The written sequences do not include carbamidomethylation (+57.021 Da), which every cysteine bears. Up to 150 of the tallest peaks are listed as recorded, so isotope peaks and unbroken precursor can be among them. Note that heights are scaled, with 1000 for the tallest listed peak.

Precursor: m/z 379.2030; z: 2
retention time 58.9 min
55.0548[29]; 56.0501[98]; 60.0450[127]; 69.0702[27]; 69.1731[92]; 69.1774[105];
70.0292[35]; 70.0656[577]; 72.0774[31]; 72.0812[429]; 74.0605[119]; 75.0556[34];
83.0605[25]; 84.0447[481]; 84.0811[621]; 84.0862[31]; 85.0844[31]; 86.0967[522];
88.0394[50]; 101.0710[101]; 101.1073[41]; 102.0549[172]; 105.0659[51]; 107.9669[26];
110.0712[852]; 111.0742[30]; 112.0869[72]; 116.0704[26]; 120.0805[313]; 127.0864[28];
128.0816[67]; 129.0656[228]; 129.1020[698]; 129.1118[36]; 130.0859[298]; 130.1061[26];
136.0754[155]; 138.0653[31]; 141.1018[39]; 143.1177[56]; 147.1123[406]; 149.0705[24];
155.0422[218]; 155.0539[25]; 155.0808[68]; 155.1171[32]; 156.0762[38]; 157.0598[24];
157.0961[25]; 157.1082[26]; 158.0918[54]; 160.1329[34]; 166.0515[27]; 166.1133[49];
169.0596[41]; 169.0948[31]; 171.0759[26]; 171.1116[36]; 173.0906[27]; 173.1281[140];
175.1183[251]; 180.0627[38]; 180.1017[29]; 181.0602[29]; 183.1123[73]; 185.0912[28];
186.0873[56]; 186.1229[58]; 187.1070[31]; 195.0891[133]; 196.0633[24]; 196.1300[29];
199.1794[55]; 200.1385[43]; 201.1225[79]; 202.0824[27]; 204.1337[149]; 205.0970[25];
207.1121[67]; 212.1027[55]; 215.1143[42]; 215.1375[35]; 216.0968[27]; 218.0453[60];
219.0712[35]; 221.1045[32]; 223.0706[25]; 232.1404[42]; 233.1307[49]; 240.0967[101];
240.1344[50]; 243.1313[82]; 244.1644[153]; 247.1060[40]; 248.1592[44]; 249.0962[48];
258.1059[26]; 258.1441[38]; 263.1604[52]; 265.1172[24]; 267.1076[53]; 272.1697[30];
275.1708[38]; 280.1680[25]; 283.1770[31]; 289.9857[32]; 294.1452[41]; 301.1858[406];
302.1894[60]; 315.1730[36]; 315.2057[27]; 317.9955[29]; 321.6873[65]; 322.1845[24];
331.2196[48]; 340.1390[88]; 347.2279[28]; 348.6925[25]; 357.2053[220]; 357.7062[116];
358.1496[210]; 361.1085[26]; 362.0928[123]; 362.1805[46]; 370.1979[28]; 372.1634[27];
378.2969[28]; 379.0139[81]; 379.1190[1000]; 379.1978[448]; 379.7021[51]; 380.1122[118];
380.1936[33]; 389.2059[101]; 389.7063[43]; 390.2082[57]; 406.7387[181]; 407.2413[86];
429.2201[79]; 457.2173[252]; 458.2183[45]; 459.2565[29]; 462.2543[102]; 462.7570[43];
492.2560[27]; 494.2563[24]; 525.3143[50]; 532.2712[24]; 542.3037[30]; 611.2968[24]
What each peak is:
- y1 +K, 147.1123
- y2 +G, 204.1337
- y3 +P, 301.1858
- b2 +HG, 195.0891
- b3 +Y, 358.1496
- b4 +V, 457.2173
- b6 +PG, 611.2968
- y1-H2O, 129.1020
- y1-NH3, 130.0859
- y2-H2O, 186.1229
- y2-NH3, 187.1070
- y3-H2O, 283.1770
- b3-H2O, 340.1390
- a4, 429.2201
- precursor-H2O++, 370.1979
- imm. P, 70.0656
- imm. V, 72.0812
- imm. K-NH3, 84.0811
- imm. K, 101.1073
- imm. H, 110.0712
- imm. Y, 136.0754
- imm. K-NH3 isotope, 85.0844
- imm. H isotope, 111.0742
- y1-H2O isotope, 130.1061
- y3 isotope, 302.1894
- b4 isotope, 458.2183
Peptide call: HGYVPGK 98%
Modifications: none
Elemental formula: C35H52N10O9
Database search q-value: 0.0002
Protein match: Coronin (coro1cb, A0A8M9QEN6)
Position in protein: 1311-1317
Protein's organism: Danio rerio

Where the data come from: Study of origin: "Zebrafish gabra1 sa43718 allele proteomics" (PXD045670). Material from Danio rerio was analysed. Sample conditions: material: whole brain homogenate. The proteins were cleaved with trypsin. Which instrument? Q Exactive.